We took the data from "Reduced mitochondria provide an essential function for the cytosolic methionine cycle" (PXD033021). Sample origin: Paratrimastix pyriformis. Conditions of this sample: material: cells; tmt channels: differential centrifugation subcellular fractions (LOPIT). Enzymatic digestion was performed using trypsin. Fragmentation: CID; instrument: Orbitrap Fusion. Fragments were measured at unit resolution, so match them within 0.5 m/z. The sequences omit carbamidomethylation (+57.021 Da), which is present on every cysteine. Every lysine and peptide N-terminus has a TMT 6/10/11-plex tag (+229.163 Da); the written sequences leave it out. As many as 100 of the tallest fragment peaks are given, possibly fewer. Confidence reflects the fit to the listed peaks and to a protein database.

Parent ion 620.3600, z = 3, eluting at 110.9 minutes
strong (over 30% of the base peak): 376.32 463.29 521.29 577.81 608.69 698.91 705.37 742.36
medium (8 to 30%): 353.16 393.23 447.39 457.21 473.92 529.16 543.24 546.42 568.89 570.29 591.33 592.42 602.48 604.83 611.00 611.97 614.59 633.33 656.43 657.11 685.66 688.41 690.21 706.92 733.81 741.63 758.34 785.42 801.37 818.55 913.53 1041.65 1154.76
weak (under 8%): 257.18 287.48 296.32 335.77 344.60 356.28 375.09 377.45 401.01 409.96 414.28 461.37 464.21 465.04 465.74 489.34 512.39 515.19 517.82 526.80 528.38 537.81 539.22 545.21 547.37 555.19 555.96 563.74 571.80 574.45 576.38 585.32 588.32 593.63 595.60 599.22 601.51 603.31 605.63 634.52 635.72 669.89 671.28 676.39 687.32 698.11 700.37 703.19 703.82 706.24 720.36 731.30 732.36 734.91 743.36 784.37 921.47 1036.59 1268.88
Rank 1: IAELEQQLNQSK
How sure: 0.99
Modified residues: only the fixed ones; Error: +0.9 ppm; Bonds covered: 10 of 11; Organism: Paratrimastix pyriformis
Identified fragments: 376.32: y1; 377.45: y1 iso1; 393.23: b5^2; 414.28: b2; 457.21: b6^2; 463.29: y2; 464.21: y2 iso1; 473.92: y6^2; 521.29: b7^2; 537.81: y7^2; 543.24: b3; 568.89: b8-H2O^2; 577.81: b8^2; 591.33: y3; 592.42: y3 iso1; 602.48: y8^2; 614.59: precursor-H2O^3; 656.43: b4; 688.41: y4-NH3; 698.91: b10^2; 705.37: y4; 706.24: y4 iso1; 742.36: b11^2; 785.42: b5; 818.55: y5; 913.53: b6; 1041.65: b7; 1154.76: b8